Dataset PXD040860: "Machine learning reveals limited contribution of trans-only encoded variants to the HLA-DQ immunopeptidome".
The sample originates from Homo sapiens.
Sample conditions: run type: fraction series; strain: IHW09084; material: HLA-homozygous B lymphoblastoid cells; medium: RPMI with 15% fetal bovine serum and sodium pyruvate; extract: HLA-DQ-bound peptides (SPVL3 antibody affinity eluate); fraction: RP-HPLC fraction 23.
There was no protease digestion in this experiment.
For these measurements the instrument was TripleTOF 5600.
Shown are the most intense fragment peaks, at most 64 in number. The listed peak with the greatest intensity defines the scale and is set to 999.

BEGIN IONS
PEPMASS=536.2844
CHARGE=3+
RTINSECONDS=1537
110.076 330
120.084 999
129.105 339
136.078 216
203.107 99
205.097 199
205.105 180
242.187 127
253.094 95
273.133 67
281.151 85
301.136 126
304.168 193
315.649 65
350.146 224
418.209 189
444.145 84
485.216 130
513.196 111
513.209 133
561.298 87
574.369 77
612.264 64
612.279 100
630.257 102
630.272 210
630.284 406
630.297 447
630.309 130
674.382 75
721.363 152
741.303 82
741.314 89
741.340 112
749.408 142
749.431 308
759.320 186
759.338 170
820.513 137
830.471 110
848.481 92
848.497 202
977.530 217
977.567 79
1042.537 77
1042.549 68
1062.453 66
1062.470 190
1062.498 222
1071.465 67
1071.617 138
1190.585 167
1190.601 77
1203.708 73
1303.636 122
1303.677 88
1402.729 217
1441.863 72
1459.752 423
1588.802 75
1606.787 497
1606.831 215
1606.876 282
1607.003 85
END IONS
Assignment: FGVIKGFVEPDHYV (high, 90%)
Elemental formula: C78H111N17O20
Calculated monoisotopic mass: 1605.8191 Da
Matched intensity: 40%
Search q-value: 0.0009
Taxon: Homo sapiens
Fragment assignments:
- y2, 281.151
- y3, 418.209
- y5, 630.284
- y5++, 315.649
- y6, 759.338
- y9, 1062.498
- y10, 1190.585
- y11, 1303.677
- y12, 1402.729
- y13, 1459.752
- b2, 205.097
- b3, 304.168
- b7, 749.431
- b8, 848.497
- b9, 977.530
- y5-H2O, 612.279
- y6-H2O, 741.314
- y13-H2O++, 721.363
- a8, 820.513
- parent, 1606.831
- internal PDH, 350.146
- internal PDHY, 513.209
- immonium Y, 136.078